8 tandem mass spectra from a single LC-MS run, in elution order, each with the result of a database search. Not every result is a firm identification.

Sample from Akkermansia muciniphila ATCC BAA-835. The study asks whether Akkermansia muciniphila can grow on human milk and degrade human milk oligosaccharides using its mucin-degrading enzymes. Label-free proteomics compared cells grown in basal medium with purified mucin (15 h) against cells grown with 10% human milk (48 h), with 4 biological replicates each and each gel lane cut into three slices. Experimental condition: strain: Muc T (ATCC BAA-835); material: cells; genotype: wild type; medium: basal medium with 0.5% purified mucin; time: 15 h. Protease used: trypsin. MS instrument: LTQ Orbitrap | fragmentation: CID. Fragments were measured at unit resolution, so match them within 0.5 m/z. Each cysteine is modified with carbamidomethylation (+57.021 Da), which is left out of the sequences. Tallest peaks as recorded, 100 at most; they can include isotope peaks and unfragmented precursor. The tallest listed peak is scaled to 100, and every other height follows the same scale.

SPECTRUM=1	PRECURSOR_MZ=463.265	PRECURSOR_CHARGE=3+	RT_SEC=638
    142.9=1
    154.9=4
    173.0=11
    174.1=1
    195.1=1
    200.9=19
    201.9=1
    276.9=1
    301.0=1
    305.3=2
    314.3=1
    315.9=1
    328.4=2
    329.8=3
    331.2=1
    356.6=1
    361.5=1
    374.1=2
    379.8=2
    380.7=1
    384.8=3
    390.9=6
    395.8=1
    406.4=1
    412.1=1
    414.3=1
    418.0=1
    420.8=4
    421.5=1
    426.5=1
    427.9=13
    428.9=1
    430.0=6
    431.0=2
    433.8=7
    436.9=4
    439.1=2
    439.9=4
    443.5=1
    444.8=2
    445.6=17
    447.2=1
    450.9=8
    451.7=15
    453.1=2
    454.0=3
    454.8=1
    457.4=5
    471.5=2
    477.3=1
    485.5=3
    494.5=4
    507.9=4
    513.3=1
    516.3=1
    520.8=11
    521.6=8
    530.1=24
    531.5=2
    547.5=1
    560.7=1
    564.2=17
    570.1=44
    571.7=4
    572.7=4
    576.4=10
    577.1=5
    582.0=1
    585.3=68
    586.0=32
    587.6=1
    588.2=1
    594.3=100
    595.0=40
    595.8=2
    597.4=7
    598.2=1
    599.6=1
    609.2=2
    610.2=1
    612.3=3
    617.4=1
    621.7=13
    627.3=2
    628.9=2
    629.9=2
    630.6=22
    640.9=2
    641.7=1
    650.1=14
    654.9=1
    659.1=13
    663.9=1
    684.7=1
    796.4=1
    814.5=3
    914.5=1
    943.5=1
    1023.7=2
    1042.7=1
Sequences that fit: unidentified

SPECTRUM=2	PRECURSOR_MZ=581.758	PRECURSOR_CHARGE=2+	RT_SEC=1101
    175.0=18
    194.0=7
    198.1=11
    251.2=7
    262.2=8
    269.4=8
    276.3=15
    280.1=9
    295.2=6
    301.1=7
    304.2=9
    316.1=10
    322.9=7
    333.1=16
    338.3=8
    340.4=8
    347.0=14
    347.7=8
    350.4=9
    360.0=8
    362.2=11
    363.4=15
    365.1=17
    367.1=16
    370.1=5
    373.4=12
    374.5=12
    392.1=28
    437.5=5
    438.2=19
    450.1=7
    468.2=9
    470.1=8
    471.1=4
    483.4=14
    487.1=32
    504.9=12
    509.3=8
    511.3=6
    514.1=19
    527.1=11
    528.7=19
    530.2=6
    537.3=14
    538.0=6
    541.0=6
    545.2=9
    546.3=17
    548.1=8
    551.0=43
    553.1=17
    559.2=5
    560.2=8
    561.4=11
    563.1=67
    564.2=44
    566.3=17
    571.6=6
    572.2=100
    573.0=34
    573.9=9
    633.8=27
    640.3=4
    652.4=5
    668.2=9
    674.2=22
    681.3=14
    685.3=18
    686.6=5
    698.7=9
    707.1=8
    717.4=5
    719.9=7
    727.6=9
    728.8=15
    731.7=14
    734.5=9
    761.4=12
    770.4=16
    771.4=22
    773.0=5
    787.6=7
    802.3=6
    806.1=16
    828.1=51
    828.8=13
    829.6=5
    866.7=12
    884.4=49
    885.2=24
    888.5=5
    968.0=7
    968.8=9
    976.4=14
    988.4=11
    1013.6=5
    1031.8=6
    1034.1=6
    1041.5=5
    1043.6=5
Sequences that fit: none found

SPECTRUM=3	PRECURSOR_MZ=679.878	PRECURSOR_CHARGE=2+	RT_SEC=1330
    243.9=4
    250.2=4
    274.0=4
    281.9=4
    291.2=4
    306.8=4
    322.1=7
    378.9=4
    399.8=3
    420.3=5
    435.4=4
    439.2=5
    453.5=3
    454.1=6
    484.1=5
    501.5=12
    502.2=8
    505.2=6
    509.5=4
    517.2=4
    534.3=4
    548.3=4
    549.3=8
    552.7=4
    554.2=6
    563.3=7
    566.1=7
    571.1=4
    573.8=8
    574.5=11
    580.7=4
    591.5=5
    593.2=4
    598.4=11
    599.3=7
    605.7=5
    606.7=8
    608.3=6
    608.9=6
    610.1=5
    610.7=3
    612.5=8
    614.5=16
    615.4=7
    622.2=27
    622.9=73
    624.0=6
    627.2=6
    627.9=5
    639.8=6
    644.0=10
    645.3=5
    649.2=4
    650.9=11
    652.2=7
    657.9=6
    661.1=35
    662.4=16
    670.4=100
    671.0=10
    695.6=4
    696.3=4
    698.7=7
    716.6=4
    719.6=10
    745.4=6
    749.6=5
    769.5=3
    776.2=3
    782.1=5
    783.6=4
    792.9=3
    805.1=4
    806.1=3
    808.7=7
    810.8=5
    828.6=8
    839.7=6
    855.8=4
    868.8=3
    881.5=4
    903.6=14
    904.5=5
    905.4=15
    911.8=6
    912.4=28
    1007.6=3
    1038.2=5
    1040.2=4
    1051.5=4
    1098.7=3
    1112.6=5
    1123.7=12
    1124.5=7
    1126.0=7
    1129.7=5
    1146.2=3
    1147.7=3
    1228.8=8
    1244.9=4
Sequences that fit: no confident match

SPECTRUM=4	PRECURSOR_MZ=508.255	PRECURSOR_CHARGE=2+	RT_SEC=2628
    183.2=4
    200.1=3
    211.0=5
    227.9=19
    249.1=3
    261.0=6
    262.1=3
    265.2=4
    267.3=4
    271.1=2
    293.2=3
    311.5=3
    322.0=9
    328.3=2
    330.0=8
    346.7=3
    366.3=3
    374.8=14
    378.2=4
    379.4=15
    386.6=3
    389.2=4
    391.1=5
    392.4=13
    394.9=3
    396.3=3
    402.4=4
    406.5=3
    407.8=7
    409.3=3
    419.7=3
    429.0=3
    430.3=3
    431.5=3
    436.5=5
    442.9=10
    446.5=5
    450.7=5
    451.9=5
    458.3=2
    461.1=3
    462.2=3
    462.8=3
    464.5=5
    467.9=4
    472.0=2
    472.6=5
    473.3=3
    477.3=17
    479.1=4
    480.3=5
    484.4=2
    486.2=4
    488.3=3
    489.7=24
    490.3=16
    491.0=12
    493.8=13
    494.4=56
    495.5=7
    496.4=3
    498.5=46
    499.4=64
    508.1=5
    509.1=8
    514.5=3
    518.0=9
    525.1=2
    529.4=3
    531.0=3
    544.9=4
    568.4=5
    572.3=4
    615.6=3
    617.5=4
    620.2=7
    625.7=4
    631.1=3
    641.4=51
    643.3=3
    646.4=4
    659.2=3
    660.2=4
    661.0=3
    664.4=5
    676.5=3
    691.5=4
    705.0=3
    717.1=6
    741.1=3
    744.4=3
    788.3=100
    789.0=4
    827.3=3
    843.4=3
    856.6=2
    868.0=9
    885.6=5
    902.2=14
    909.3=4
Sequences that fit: none found

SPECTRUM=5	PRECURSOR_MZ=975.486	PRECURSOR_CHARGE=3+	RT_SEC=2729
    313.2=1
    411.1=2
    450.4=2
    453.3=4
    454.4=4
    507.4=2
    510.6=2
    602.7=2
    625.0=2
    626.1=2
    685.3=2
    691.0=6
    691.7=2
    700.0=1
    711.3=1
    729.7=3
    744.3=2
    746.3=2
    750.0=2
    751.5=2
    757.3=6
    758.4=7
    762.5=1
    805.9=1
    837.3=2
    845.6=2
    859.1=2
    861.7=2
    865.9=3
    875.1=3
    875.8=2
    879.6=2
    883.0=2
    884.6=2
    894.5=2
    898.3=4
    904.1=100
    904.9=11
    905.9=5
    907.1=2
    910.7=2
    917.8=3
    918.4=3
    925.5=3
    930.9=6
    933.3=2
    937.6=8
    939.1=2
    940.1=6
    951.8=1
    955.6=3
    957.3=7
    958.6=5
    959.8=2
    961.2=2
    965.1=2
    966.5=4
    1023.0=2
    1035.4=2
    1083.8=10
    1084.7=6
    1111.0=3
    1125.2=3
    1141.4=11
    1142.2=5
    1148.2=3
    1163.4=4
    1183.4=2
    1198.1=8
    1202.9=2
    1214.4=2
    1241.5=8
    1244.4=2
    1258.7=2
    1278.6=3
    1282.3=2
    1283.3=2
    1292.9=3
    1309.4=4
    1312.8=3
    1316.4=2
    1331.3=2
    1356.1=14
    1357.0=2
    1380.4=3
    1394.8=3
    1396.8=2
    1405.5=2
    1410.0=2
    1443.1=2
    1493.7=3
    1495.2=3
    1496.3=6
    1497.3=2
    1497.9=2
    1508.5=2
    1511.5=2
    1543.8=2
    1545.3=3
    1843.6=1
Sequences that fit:
* LTPMSLDPLDYGIQPCNPEELAVHSK [very likely, 85%]
Modified residues: only the fixed ones
Share of listed intensity explained: 40%
Bond coverage: 6 of 25
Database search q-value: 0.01
Protein match: Anthranilate phosphoribosyltransferase (trpD, B2ULG6)
Labelled peaks: y20++ = 1141.4 | y21++ = 1198.1 | y22++ = 1241.5 | y24++ = 1356.1 | y24+++ = 904.1 | b7 = 758.4 | b17++ = 958.6 | y4-NH3 = 453.3 | y19++ or b10 = 1083.8

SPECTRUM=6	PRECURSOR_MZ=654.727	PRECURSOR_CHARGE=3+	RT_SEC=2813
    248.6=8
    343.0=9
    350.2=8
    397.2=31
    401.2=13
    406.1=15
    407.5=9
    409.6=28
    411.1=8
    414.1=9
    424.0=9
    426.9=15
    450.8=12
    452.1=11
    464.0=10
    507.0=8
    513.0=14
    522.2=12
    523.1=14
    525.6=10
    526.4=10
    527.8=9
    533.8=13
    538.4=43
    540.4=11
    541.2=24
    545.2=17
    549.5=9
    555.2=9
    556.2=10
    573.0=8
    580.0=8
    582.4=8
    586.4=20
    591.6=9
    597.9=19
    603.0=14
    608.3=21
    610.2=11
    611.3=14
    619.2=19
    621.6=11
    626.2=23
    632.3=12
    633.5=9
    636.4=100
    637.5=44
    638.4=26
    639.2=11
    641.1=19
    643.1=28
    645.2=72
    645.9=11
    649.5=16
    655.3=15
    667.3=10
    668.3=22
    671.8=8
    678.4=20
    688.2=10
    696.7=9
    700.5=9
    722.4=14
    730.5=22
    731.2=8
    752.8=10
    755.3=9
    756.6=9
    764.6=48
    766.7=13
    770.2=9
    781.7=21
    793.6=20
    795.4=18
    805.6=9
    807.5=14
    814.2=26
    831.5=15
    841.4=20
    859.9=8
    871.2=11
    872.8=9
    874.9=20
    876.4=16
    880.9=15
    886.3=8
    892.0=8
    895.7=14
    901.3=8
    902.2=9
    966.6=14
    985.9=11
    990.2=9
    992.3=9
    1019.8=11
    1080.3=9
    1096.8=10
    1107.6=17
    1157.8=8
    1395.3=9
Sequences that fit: not identified

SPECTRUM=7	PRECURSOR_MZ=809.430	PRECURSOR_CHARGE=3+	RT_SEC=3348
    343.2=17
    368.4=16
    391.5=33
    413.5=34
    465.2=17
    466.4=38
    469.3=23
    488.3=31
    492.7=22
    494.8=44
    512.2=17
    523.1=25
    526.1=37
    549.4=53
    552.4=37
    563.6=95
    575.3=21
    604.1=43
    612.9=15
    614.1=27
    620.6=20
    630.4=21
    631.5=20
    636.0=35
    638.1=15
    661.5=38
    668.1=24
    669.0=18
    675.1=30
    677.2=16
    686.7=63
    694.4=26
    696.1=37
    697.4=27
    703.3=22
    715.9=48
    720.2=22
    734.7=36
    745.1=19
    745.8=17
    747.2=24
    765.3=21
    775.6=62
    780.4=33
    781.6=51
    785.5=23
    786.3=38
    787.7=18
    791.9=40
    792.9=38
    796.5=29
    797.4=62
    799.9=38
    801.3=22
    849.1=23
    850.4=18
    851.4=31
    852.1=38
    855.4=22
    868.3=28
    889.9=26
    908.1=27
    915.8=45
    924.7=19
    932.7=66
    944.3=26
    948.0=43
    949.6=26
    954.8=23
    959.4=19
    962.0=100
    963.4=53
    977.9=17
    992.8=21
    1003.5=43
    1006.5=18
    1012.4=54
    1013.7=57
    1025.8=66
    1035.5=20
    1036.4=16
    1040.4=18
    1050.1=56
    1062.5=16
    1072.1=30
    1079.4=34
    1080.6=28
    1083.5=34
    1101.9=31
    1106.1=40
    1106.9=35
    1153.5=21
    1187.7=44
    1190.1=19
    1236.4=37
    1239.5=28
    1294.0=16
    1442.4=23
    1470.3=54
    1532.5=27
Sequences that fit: no peptide assigned

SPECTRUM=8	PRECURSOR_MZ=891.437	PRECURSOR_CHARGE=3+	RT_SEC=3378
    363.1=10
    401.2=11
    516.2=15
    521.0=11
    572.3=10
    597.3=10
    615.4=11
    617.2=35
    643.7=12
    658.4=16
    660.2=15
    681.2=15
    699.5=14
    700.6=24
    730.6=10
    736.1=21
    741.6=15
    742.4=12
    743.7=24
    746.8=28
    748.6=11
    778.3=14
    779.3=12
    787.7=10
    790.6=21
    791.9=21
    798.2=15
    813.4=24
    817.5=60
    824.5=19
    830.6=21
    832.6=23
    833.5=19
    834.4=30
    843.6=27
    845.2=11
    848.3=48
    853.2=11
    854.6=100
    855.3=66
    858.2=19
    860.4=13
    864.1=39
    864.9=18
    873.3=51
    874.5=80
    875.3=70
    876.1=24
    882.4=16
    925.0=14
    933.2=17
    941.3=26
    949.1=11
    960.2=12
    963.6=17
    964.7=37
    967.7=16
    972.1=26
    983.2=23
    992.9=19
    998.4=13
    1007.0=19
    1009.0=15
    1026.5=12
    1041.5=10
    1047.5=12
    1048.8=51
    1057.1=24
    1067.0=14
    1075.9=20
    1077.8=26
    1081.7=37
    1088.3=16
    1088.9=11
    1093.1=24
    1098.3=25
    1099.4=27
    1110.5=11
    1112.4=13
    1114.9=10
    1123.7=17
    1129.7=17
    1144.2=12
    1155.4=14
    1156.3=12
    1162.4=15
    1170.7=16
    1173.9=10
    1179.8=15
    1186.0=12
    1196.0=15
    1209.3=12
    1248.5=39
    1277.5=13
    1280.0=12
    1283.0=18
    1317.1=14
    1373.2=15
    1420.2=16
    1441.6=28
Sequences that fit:
* NVLVAYMPWNGYNFEDAIVISEK [long shot, 35%]
Labelled peaks: y3 = 363.1 | y8 = 874.5 | y17++ = 1007.0 | y20++ = 1173.9 | y22++ = 1280.0 | b17++ = 992.9